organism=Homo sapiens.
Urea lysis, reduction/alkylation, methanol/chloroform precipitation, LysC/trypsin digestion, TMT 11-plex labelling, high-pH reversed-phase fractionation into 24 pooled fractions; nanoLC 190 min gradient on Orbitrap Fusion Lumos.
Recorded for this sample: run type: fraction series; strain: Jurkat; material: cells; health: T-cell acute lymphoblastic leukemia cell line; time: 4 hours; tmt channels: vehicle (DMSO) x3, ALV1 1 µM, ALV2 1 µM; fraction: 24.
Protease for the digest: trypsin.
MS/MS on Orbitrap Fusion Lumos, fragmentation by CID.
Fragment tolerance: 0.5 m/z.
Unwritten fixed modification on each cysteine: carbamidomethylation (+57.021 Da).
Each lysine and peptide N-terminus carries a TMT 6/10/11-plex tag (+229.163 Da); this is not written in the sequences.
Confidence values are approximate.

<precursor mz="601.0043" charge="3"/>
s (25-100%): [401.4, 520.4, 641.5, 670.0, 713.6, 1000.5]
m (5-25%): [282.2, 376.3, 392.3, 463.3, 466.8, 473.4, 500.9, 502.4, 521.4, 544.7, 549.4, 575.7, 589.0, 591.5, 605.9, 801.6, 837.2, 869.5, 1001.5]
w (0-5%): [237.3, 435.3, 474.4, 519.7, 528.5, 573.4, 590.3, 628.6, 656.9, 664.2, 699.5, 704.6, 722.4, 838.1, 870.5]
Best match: TDLYFMPLAGSK 99%
Modifications: only the fixed ones | Calculated mass: 1799.9897 Da | Error: +0.7 ppm | Explained intensity: 86% | Backbone bonds with an ion: 8 of 11 | Order taken from the database: T1-Y4
Peaks accounted for: 376.3 -> y1 | 392.3 -> y6-H2O++ | 401.4 -> y6++ | 463.3 -> y2 | 466.8 -> y7++ | 500.9 -> b6++ | 502.4 -> y3-H2O | 520.4 -> y3 | 521.4 -> y3 isotope | 549.4 -> b7++ | 573.4 -> y4-H2O | 591.5 -> y4 | 605.9 -> b8++ | 641.5 -> b9++ | 670.0 -> b10++ | 713.6 -> b11++ | 722.4 -> b4 | 801.6 -> y6 | 869.5 -> b5 | 870.5 -> b5 isotope | 1000.5 -> b6 | 1001.5 -> b6 isotope